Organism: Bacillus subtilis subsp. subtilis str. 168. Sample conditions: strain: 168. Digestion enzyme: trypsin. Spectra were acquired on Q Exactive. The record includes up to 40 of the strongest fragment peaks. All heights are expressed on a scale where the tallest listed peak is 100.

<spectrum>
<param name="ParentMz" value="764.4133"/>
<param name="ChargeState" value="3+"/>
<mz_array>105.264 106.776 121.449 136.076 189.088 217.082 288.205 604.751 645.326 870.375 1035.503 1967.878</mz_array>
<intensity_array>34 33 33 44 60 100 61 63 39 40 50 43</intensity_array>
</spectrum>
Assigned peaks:
136.08	imm(Y)
189.09	a2
217.08	b2
288.21	y2
645.33	y5
1035.50	y8
Leading candidate: SESLVSQITVVLNYLNQDLR (confidence 60%)
Precursor neutral mass: 2290.218 Da